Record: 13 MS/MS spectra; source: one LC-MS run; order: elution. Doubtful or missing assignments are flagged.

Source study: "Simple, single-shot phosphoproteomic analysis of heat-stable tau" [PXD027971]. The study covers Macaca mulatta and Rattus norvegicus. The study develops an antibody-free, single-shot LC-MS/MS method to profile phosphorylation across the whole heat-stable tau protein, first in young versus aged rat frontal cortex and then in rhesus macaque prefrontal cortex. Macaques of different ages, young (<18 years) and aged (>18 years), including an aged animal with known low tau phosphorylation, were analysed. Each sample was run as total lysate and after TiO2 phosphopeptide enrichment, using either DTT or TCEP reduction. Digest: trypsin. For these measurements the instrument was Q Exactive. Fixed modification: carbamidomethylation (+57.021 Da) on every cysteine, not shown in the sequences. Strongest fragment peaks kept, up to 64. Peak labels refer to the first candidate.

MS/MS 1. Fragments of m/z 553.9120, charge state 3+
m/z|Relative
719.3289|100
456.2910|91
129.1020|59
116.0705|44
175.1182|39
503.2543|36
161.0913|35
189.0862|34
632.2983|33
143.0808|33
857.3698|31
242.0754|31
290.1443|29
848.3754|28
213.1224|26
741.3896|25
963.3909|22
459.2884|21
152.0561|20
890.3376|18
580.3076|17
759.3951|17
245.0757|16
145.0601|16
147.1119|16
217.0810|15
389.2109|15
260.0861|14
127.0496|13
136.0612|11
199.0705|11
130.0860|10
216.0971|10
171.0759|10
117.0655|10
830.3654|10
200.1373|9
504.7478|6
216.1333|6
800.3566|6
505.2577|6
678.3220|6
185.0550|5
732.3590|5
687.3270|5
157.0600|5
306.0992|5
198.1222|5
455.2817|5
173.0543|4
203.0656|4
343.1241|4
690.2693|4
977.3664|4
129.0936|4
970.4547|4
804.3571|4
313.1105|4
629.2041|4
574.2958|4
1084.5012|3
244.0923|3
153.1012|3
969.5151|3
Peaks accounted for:
129.1020 y1-H2O+
130.0860 y1-NH3+
147.1119 y1+
161.0913 a2+
171.0759 b2-H2O+
189.0862 b2+
343.1241 b4-H2O+
459.2884 y4+
687.3270 y14-H3PO4++
690.2693 b7+
759.3951 y8-H3PO4+
800.3566 y7+
830.3654 p++
857.3698 y8+
970.4547 y9+
1084.5012 y10+
Plausible peptides:
1. STGDSQNLGSSS[Phospho]PSKK: tentative
2. STGDSQNLGS[Phospho]SSPSKK: doubtful
3. STGDSQNLGSS[Phospho]SPSKK: doubtful

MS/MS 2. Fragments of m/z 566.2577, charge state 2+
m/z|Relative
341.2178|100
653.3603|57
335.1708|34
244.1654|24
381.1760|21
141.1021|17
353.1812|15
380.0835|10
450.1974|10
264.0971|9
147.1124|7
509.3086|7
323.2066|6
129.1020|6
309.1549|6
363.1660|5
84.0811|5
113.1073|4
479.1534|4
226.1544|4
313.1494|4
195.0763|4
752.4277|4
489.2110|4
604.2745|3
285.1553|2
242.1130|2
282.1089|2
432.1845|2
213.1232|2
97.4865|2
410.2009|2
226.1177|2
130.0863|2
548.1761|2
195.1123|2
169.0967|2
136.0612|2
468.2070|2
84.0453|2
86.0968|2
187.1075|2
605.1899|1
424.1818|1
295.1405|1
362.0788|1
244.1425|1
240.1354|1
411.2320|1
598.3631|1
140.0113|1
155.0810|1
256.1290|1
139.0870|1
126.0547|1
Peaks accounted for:
84.0453 a1+
84.0811 K-NH3 immonium
129.1020 y1-H2O+
130.0863 y1-NH3+
141.1021 int PA-CO
147.1124 y1+
155.0810 int GP
169.0967 int PA
187.1075 int SV
195.0763 b2-H3PO4+
195.1123 int PP
226.1177 int GPA
226.1544 y2-H2O+
242.1130 int SGP
244.1654 y2+
282.1089 b3-H3PO4+
313.1494 int SGPA
323.2066 y3-H2O+
341.2178 y3+
380.0835 b3+
381.1760 b4-H3PO4+
411.2320 y9-H2O++
468.2070 b5-H3PO4+
479.1534 b4+
509.3086 y5+
548.1761 b5-H2O+
605.1899 b6-H2O+
653.3603 y7+
752.4277 y8+
Plausible peptides:
1. [Gln->pyro-Glu]-QT[Phospho]SVSGPAPPK: tentative
2. [Gln->pyro-Glu]-QTS[Phospho]VSGPAPPK: tentative

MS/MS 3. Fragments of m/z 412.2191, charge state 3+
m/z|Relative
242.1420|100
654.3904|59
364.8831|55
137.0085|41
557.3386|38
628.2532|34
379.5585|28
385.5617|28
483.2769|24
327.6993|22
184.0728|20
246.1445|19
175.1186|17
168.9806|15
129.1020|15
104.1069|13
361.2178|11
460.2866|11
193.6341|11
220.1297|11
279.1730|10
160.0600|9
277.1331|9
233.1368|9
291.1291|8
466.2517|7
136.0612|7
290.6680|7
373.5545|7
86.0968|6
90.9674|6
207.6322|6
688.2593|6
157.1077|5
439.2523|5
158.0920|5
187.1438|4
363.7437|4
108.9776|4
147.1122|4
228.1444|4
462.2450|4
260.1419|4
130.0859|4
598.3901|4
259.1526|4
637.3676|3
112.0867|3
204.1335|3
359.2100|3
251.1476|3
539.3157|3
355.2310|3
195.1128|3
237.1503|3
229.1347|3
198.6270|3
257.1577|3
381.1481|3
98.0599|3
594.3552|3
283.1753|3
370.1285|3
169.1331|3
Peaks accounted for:
112.0867 R-NH3 immonium
157.1077 b2++
158.0920 y1-NH3+
175.1186 y1+
195.1128 int PP
198.6270 b3-H2O++
207.6322 b3++
242.1420 b4-H3PO4++
257.1577 y2-NH3+
279.1730 y5++
290.6680 b5-H3PO4++
291.1291 b4++
327.6993 y6++
361.2178 y3+
379.5585 p-H3PO4+++
460.2866 y4+
483.2769 b4-H3PO4+
557.3386 y5+
637.3676 y6-NH3+
654.3904 y6+
Plausible peptides:
1. RRTS[Phospho]PPVSVR: fairly confident
2. RRT[Phospho]SPPVSVR: doubtful

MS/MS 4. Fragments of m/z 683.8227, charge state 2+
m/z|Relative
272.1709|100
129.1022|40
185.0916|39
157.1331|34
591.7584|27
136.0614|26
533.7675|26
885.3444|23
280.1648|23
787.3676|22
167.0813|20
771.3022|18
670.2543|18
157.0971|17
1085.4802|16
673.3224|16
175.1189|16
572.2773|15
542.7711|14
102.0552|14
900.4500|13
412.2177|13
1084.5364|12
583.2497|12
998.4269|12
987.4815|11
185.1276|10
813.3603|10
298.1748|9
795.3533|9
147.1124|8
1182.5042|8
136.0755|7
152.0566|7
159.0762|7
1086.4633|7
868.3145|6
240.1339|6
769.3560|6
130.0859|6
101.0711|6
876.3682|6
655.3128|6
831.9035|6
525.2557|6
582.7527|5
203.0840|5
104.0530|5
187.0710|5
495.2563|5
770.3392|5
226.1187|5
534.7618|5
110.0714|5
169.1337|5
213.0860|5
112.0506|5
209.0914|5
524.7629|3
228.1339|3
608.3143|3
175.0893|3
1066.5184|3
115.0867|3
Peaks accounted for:
157.0971 int PS-CO
157.1331 a2+
159.0762 int TG
167.0813 int PS-H2O
175.1189 y1+
185.0916 int PS
185.1276 b2+
228.1339 int LN
272.1709 y2+
280.1648 int LPS-H2O
298.1748 int LPS
412.2177 int PSLN
542.7711 y11-H3PO4++
572.2773 y6-H3PO4+
582.7527 y11-H2O++
583.2497 y11-NH3++
591.7584 y11++
670.2543 y6+
673.3224 y7-H3PO4+
771.3022 y7+
787.3676 y8-H3PO4+
868.3145 y8-NH3+
885.3444 y8+
900.4500 y9-H3PO4+
987.4815 y10-H3PO4+
998.4269 y9+
1084.5364 y11-H3PO4+
1182.5042 y11+
Plausible peptides:
1. ALPSLNTGSSS[Phospho]PR: fairly confident
2. ALPSLNTGSS[Phospho]SPR: doubtful
3. ALPSLNTGS[Phospho]SSPR: doubtful

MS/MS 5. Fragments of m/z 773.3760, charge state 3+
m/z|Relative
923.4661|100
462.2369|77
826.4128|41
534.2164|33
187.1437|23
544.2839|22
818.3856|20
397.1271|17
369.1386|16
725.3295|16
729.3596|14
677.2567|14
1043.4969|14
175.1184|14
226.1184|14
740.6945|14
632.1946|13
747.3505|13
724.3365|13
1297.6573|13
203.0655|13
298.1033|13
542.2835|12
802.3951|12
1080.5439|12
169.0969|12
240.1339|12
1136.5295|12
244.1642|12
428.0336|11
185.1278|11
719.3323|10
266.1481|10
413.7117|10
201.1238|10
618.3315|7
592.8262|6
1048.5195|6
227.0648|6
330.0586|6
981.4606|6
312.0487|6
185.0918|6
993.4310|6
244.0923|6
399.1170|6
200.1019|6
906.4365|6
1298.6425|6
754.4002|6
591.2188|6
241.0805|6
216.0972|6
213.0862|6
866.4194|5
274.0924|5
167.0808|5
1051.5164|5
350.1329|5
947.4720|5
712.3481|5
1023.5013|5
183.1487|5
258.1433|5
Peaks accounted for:
175.1184 y1+
413.7117 y8++
462.2369 y9++
544.2839 y5+
724.3365 b6+
729.3596 y7+
826.4128 y8+
906.4365 y9-NH3+
923.4661 y9+
1023.5013 b20-H3PO4++
1051.5164 y10+
1297.6573 b12-H3PO4+
Plausible peptides:
1. T[Phospho]LDKVSLEETAQPPNAPQGSR: tentative
2. TLDKVS[Phospho]LEETAQPPNAPQGSR: doubtful
3. TLDKVSLEET[Phospho]AQPPNAPQGSR: doubtful

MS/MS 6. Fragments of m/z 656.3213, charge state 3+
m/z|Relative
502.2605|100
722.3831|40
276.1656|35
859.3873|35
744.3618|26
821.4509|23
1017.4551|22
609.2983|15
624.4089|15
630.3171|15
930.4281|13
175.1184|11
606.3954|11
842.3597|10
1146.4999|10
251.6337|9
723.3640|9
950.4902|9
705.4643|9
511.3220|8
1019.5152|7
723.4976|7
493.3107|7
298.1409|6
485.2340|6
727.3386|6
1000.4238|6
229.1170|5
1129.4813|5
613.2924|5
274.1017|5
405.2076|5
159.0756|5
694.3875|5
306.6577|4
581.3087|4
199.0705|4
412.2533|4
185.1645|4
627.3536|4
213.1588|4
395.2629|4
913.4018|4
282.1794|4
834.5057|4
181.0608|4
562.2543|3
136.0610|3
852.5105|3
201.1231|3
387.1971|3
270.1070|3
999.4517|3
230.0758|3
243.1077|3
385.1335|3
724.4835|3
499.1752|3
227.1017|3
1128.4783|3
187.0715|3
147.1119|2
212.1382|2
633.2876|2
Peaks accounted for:
159.0756 int SA
175.1184 y1+
185.1645 int LV-CO
187.0715 int AD
201.1231 int VE-CO
212.1382 b2-H2O+
213.1588 int LV
227.1017 int PE
229.1170 int VE
230.0758 int DN
243.1077 int NQ
251.6337 y4++
274.1017 int SAD
276.1656 y2+
306.6577 y5-H2O++
387.1971 y3-H2O+
405.2076 y3+
412.2533 b4-H3PO4+
485.2340 y4-NH3+
502.2605 y4+
511.3220 b5-H3PO4+
609.2983 b5+
613.2924 y5-NH3+
624.4089 b6-H3PO4+
630.3171 y5+
694.3875 a6+
722.3831 b6+
727.3386 y6-NH3+
744.3618 y6+
821.4509 b7+
842.3597 y7-NH3+
852.5105 b8-H3PO4+
859.3873 y7+
913.4018 y8-NH3+
930.4281 y8+
950.4902 b8+
999.4517 y9-H2O+
1000.4238 y9-NH3+
1017.4551 y9+
1019.5152 b9-H2O+
1128.4783 y10-H2O+
1129.4813 y10-NH3+
1146.4999 y10+
Plausible peptides:
1. KTS[Phospho]LVIVESADNQPETR: tentative
2. KT[Phospho]SLVIVESADNQPETR: tentative

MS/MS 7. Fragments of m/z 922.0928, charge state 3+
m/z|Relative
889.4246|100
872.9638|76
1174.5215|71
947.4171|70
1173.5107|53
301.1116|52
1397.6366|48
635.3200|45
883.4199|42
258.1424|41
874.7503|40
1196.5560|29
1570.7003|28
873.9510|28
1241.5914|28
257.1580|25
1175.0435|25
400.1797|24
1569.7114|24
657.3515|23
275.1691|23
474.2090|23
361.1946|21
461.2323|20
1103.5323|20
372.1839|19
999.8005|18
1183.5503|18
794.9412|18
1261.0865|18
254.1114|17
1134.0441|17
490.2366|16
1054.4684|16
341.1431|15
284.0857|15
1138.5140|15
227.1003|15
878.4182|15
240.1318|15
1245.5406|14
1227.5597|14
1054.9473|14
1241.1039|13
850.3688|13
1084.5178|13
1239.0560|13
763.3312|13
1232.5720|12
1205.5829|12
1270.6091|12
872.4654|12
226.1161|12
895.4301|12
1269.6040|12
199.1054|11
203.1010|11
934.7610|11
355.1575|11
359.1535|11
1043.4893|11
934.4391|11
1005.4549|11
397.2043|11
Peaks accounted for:
199.1054 int PT
227.1003 int EP
257.1580 y2-H2O+
258.1424 y2-NH3+
275.1691 y2+
284.0857 b3-NH3+
301.1116 b3+
372.1839 a4+
400.1797 b4+
461.2323 y4+
635.3200 y11++
657.3515 y6+
889.4246 p-H3PO4+++
1005.4549 b17-H3PO4++
1084.5178 y18-H3PO4++
1134.0441 y19-H3PO4++
1174.5215 y19-NH3++
1196.5560 b21-H3PO4++
1227.5597 b10+
1232.5720 y20++
1241.1039 y21-H3PO4++
1245.5406 b21++
1397.6366 b12-H3PO4+
Plausible peptides:
1. GQDVVQEWRETS[Phospho]PTREEPVGEQK: leaning
2. GQDVVQEWRET[Phospho]SPTREEPVGEQK: doubtful

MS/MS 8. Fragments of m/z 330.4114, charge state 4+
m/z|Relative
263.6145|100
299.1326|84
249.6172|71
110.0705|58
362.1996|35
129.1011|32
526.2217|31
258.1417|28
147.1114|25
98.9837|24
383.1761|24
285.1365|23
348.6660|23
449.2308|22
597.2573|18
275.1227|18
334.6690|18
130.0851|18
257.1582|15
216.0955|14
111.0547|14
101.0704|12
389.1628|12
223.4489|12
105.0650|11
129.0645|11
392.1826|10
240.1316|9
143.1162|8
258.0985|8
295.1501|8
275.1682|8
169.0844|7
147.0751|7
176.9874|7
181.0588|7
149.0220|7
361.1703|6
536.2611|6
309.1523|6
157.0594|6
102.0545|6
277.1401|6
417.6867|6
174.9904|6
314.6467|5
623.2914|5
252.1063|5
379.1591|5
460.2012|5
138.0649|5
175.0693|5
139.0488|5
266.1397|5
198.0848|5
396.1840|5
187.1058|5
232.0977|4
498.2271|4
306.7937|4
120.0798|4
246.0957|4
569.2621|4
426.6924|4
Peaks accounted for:
101.0704 Q immonium
110.0705 H immonium
129.1011 y1-H2O+
130.0851 y1-NH3+
138.0649 b2++
147.0751 int SS-CO
147.1114 y1+
157.0594 int SS-H2O
175.0693 int SS
187.1058 int VS
198.0848 int SQ-H2O
216.0955 int SQ
252.1063 int HGG
257.1582 y2-H2O+
258.1417 y2-NH3+
263.6145 b5++
275.1227 b2+
275.1682 y2+
299.1326 b6++
348.6660 b7++
361.1703 a4+
362.1996 y3+
383.1761 b8-H2O++
389.1628 b4+
392.1826 b8++
426.6924 b9-H2O++
449.2308 y4+
498.2271 a5+
526.2217 b5+
536.2611 y5+
569.2621 a6+
597.2573 b6+
623.2914 y6+
Plausible peptides:
1. HHGGHAVSSSSQK: confident

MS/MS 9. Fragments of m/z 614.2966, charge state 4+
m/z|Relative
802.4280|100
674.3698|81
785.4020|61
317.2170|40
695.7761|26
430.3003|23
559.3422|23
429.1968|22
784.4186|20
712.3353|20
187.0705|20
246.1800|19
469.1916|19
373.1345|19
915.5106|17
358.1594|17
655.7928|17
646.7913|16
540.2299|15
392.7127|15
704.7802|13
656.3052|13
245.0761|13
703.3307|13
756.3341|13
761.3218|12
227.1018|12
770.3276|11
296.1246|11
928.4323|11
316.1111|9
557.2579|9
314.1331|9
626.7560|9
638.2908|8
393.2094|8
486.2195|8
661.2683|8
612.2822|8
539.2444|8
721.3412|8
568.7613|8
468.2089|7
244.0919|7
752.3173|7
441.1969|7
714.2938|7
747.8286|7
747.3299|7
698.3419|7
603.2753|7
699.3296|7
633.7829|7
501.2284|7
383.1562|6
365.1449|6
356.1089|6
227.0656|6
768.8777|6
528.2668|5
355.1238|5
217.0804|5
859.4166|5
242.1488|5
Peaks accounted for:
187.0705 b2+
217.0804 int ES
227.0656 int DE-H2O
227.1018 int PE
242.1488 int IQ
244.0919 int QD
245.0761 int DE
246.1800 y2+
296.1246 int PES-H2O
314.1331 int PES
316.1111 b3+
317.2170 y3+
355.1238 b4-H2O+
358.1594 int DEI
373.1345 b4+
392.7127 y7-H2O++
429.1968 int DEIA
430.3003 y4+
486.2195 int IQDE
501.2284 b5+
559.3422 y5+
626.7560 b11++
661.2683 b12-H2O++
674.3698 y6+
704.7802 b13-H2O++
721.3412 b14-H3PO4++
761.3218 b14-H2O++
770.3276 b14++
784.4186 y7-H2O+
785.4020 y7-NH3+
802.4280 y7+
859.4166 b8+
915.5106 y8+
928.4323 b9-H3PO4+
Plausible peptides:
1. ADEGKKETS[Phospho]PESSLIQDEIAVK: fairly confident

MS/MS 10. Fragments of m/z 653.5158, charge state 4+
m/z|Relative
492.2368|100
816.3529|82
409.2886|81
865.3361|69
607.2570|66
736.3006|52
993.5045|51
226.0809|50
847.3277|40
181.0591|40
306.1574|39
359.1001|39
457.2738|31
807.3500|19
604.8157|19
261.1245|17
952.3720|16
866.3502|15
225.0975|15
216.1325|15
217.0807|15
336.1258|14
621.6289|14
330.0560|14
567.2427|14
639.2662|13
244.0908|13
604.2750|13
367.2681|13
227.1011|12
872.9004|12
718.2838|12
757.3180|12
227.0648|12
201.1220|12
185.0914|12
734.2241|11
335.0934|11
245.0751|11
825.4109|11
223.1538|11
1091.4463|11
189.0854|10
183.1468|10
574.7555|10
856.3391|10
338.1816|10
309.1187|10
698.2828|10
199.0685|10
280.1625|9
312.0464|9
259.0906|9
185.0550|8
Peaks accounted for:
189.0854 int ES-CO
199.0685 int ES-H2O
201.1220 int LS
217.0807 int ES
225.0975 int SH
226.0809 b2-H2O+
227.0648 b2-NH3+
227.1011 int PE
244.0908 b2+
245.0751 int DE
259.0906 int EE
306.1574 y2+
338.1816 int SHL
492.2368 y3+
607.2570 y4+
718.2838 y5-H2O+
736.3006 y5+
816.3529 y13-H3PO4++
847.3277 y6-H2O+
856.3391 y13-H2O++
865.3361 y6+
872.9004 y14-H3PO4++
952.3720 y7+
Plausible peptides:
1. ENGDESHLPERDS[Phospho]LSEEDWMR: leaning
2. ENGDES[Phospho]HLPERDSLSEEDWMR: doubtful

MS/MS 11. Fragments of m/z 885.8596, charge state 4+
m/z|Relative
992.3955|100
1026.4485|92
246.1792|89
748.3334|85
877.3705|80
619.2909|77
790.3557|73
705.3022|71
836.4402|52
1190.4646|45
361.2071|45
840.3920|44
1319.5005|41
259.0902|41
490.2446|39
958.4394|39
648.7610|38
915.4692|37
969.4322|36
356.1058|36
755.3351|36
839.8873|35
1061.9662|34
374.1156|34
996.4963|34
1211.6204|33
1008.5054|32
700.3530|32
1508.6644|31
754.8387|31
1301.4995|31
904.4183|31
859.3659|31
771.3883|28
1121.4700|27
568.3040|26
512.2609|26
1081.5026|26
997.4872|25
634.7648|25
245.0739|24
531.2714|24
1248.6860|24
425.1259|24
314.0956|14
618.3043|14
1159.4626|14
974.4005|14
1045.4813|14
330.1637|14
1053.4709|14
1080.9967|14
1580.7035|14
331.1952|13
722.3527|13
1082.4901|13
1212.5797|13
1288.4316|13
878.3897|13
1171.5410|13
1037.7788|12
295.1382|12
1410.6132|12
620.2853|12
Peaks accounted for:
245.0739 int ED
246.1792 y2+
259.0902 int EE
356.1058 int EED-H2O
361.2071 y3+
374.1156 int EED
490.2446 y4+
619.2909 y5+
748.3334 y6+
755.3351 b14++
790.3557 b8-H3PO4+
840.3920 b16++
859.3659 y7-H2O+
877.3705 y7+
969.4322 b18++
974.4005 y8-H2O+
992.3955 y8+
1053.4709 b20-H2O++
1121.4700 y9+
1190.4646 y10-H3PO4+
1288.4316 y10+
1319.5005 y11-H3PO4+
1410.6132 b13+
1580.7035 b15+
Plausible peptides:
1. CGS[Phospho]GPVHISGQHLVAVEEDAES[Phospho]EDEEEEDVK: tentative
2. CGSGPVHIS[Phospho]GQHLVAVEEDAES[Phospho]EDEEEEDVK: tentative

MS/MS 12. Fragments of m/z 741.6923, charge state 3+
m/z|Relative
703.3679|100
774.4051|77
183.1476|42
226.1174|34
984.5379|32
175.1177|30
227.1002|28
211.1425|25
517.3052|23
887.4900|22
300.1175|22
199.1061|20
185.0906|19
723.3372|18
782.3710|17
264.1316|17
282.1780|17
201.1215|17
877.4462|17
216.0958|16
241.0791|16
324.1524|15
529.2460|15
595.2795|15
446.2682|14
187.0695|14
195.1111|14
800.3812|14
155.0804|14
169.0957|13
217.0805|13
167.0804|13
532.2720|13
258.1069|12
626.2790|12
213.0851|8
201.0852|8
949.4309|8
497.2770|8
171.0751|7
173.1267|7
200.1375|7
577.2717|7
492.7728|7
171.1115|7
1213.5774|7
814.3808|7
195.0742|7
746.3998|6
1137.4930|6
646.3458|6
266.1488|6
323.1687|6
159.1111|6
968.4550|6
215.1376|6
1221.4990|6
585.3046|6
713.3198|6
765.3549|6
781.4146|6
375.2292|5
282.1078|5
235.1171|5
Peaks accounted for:
175.1177 y1+
216.0958 b3+
258.1069 int AGE
282.1780 int PLA
375.2292 y3+
446.2682 y4+
492.7728 y10++
517.3052 y5+
646.3458 y6+
703.3679 y7+
723.3372 b8-H3PO4+
774.4051 y8+
887.4900 y9+
984.5379 y10+
Plausible peptides:
1. AGSPFS[Phospho]PPPFSSPLAGEAAISR: leaning
2. AGSPFSPPPFSS[Phospho]PLAGEAAISR: doubtful

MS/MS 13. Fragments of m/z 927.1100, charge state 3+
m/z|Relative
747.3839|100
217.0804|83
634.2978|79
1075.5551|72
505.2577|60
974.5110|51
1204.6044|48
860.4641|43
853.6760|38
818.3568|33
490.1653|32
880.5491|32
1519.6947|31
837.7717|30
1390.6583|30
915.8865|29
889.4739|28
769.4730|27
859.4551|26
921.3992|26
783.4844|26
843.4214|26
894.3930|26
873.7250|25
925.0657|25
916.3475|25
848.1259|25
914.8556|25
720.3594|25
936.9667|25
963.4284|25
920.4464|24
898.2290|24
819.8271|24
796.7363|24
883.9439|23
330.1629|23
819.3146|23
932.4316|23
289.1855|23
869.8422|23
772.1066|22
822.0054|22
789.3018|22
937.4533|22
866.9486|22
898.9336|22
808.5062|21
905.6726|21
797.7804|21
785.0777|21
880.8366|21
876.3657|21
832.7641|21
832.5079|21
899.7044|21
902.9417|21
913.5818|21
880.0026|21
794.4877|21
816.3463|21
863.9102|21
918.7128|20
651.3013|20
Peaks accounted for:
217.0804 b2+
289.1855 y3+
330.1629 b3+
490.1653 int PS[Phospho]PQ
505.2577 y5+
634.2978 y6+
747.3839 y7+
819.3146 b7+
860.4641 y8+
937.4533 y17++
974.5110 y9+
1075.5551 y10+
1204.6044 y11+
1390.6583 y13+
1519.6947 y14+
Plausible peptides:
1. SEIPS[Phospho]PQSQLLEDAETNLLESEAAK: leaning
2. SEIPSPQS[Phospho]QLLEDAETNLLESEAAK: doubtful